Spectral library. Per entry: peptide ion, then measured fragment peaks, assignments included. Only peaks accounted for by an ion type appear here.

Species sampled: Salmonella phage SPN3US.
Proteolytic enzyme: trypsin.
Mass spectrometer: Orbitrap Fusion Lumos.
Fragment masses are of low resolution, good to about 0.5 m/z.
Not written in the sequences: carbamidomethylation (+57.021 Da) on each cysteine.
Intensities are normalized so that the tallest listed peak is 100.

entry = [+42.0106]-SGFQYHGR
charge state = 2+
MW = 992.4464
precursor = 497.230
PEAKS
m_z=102.17 relInt=8 annotation=a(1)
m_z=110.21 relInt=14 annotation=Imm-H
m_z=120.20 relInt=43 annotation=Imm-F
m_z=159.17 relInt=15 annotation=a(2)
m_z=169.13 relInt=64 annotation=b(2)-H2O
m_z=175.22 relInt=38 annotation=y(1)
m_z=187.15 relInt=39 annotation=b(2)
m_z=232.21 relInt=44 annotation=y(2)
m_z=316.20 relInt=18 annotation=b(3)-H2O
m_z=330.75 relInt=11 annotation=y(5) 2+
m_z=334.18 relInt=13 annotation=b(3)
m_z=351.22 relInt=13 annotation=y(3)-H2O
m_z=369.24 relInt=63 annotation=y(3)
m_z=404.29 relInt=20 annotation=y(6) 2+
m_z=410.20 relInt=8 annotation=b(7) 2+
m_z=432.72 relInt=16 annotation=y(7) 2+
m_z=444.33 relInt=11 annotation=b(4)-H2O
m_z=462.28 relInt=16 annotation=b(4)
m_z=488.40 relInt=70 annotation=p-H2O 2+
m_z=532.29 relInt=100 annotation=y(4)
m_z=643.36 relInt=26 annotation=y(5)-NH3
m_z=660.34 relInt=68 annotation=y(5)
m_z=807.43 relInt=31 annotation=y(6)
m_z=819.51 relInt=19 annotation=b(7)
m_z=864.54 relInt=10 annotation=y(7)
Chance of being right: 90%